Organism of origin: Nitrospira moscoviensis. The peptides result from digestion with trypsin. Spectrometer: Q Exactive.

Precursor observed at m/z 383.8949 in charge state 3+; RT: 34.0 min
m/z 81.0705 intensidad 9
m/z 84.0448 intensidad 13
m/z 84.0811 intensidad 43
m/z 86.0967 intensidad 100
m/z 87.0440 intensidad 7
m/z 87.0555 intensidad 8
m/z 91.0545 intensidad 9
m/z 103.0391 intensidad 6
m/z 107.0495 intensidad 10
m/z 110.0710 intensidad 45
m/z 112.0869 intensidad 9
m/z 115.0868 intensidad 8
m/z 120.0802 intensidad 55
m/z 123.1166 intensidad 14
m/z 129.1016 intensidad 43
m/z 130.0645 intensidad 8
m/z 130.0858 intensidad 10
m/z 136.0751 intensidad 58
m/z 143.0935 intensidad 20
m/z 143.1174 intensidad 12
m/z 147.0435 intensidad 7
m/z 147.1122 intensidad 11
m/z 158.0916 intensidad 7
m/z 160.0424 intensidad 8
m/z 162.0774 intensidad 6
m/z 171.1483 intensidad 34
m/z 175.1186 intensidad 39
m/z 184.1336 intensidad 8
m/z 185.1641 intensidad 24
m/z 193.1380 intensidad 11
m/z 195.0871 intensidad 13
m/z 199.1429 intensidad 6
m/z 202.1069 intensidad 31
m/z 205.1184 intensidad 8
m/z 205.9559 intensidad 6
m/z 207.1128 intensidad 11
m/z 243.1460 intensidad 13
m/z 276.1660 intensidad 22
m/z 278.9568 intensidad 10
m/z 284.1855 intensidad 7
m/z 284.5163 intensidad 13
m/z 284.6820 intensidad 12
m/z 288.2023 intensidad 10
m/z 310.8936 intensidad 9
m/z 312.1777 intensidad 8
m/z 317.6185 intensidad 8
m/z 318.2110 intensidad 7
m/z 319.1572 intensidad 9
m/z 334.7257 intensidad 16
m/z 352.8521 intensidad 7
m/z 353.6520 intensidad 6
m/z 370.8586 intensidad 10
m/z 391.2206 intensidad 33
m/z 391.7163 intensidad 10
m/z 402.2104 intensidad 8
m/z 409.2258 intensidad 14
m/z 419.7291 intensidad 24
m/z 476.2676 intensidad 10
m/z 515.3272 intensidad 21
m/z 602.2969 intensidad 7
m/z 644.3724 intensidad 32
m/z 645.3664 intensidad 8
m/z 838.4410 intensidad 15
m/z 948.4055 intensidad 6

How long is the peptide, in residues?
It contains 10 residues.

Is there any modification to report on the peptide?
No, there is none to report.

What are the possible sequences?
VVIGHENILR
How sure: very strong

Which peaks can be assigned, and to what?
175.12 = y1, 288.20 = y2, 515.33 = y4, 644.37 = y5, 391.22 = y6(2+), 838.44 = y7, 419.73 = y7(2+), 476.27 = y8(2+), 199.14 = b2, 158.09 = y1-NH3, 171.15 = a2, 84.04 = Imm-E-H2O, 86.10 = Imm-L/I, 87.06 = Imm-N, 110.07 = Imm-H, 112.09 = Imm-R-NH3

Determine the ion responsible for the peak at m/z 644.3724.
The peak at m/z 644.3724 is assigned to y5, which represents the last 5 residues (ENILR), charge 1+.

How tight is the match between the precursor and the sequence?
Theory gives m/z 383.8961; the error is then -3.2 ppm.

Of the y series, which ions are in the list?
y1, y2, y4, y5, y6, y7 and y8.